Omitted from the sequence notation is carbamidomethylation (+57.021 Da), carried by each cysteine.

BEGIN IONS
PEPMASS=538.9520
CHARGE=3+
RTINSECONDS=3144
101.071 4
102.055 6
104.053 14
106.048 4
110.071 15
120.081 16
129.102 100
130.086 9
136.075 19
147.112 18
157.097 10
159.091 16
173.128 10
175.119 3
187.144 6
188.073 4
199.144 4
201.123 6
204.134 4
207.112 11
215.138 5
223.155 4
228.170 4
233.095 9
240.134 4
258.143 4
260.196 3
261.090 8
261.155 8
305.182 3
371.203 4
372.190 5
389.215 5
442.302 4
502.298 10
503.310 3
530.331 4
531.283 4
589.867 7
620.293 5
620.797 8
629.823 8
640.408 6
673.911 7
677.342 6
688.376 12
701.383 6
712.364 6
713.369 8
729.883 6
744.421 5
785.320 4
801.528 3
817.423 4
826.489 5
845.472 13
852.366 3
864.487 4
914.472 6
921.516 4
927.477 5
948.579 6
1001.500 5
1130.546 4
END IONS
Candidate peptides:
- GVTVKESPEWLQNK | 99%
Modifications: none; Formula: C72H115N19O23; Theoretical neutral mass: 1613.8413 Da; Backbone bonds with an ion: 12 of 13; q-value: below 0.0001; Neutral mass: 1613.834 Da
Annotated peaks: 101.071 = immonium Q | 102.055 = immonium E | 129.102 = a2 | 130.086 = y1-17 | 147.112 = y1 | 157.097 = b2 | 159.091 = immonium W | 173.128 = int VT-28 | 201.123 = int VT | 228.170 = int VK | 240.134 = b3-18 | 258.143 = b3 | 261.155 = y2 | 371.203 = y3-18 | 372.190 = y3-17 | 389.215 = y3 | 502.298 = y4 | 629.823 = y10^2 | 688.376 = y5 | 701.383 = b7 | 729.883 = y12^2 | 817.423 = y6 | 914.472 = y7 | 927.477 = b9 | 1001.500 = y8 | 1130.546 = y9

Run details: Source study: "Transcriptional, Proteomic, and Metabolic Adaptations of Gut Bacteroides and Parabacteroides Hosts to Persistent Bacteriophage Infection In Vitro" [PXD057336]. Peptides were generated by digestion with trypsin. MS instrument: Orbitrap Exploris 480 | fragmentation: HCD.